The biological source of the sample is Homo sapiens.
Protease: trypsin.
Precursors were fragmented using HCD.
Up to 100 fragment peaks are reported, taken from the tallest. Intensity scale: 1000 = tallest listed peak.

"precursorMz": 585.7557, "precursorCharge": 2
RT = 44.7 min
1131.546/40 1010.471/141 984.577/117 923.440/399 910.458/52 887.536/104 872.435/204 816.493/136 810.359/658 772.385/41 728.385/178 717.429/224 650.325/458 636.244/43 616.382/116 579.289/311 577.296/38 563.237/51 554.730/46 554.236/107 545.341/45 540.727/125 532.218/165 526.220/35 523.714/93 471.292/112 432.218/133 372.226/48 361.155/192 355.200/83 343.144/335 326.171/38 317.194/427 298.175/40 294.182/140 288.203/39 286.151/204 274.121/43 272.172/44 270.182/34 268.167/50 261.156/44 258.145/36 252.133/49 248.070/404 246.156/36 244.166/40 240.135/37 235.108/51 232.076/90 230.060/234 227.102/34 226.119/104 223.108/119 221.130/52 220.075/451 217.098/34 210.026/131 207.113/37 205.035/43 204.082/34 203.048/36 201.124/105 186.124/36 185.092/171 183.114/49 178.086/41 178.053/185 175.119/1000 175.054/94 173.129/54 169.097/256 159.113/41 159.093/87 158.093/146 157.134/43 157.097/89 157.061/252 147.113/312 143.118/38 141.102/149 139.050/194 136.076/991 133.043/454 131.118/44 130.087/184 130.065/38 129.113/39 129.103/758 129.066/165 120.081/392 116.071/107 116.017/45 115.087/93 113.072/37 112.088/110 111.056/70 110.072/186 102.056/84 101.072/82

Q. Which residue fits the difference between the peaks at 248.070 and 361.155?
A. They sit 113.085 apart, and that matches leucine or isoleucine (L/I) (residue mass 113.084).

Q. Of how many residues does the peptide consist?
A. Number of residues: 10.

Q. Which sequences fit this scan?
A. C(+57.02)SLC(+57.02)AFDAAR - very strong

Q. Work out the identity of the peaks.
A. 175.119 (y1), 810.359 (y7), 650.325 (y6), 133.043 (a1), 220.075 (a2), 317.194 (y3), 248.070 (b2), 923.440 (y8), 120.081 (imm. F), 343.144 (b3-H2O), 579.289 (y5), 230.060 (b2-H2O), 361.155 (b3), 158.093 (y1-NH3), 1010.471 (y9), 432.218 (y4), 112.088 (imm. R-NH3), 201.124 (SL internal), 232.076 (C(+57.02)A internal), 173.129 (SL-CO internal), 183.114 (SL-H2O internal), 274.121 (LC(+57.02) internal), 129.113 (imm. R), 246.156 (y2), 204.082 (C(+57.02)A-CO internal)

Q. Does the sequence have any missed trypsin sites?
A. No missed cleavages.